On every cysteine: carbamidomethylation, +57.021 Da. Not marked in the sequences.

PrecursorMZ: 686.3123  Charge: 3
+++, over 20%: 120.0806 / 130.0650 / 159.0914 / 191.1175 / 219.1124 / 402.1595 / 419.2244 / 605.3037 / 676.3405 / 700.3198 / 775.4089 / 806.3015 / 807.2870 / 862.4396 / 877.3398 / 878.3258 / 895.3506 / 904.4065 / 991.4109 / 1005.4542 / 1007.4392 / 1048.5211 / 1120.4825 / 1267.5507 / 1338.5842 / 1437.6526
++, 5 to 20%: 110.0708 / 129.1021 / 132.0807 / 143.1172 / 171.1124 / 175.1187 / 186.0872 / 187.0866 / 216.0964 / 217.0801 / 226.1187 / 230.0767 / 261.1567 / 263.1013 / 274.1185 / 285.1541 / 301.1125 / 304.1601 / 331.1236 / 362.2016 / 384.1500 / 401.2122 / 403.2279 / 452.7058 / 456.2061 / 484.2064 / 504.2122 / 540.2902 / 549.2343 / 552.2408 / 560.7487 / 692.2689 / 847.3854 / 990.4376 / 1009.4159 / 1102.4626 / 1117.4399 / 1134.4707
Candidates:
* AFTDNAVAFDTGFCHVER | high, 99%
Modified residues: only the fixed ones
Chemical formula: C90H129N25O29S
Monoisotopic mass: 2055.9109 Da
Cleavages seen: 14 of 17
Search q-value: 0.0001
Order not shown by the fragments: A1-F2, T3-N5
Fragment ions: 175.1187 -> y1 +R; 304.1601 -> y2 +E; 403.2279 -> y3 +V; 540.2902 -> y4 +H; 700.3198 -> y5 +C; 847.3854 -> y6 +F; 904.4065 -> y7 +G; 452.7058 -> y7²⁺; 1005.4542 -> y8 +T; 1120.4825 -> y9 +D; 560.7487 -> y9²⁺; 1267.5507 -> y10 +F; 1338.5842 -> y11 +A; 1437.6526 -> y12 +V; 219.1124 -> b2 +AF; 549.2343 -> b5 +TDN; 1102.4626 -> y9-H2O; 191.1175 -> a2; 143.1172 -> int AV-CO; 171.1124 -> int AV; 186.0872 -> int NA; 217.0801 -> int TD; 230.0767 -> int DN; 263.1013 -> int FD; 285.1541 -> int NAV; 301.1125 -> int DNA; 331.1236 -> int TDN; 402.1595 -> int TDNA; 110.0708 -> immonium H; 120.0806 -> immonium F

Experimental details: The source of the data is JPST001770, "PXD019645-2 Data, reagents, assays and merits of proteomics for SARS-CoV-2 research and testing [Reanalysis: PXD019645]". Proteins were cut into peptides with trypsin. Tandem mass spectra were obtained on Orbitrap Fusion Lumos.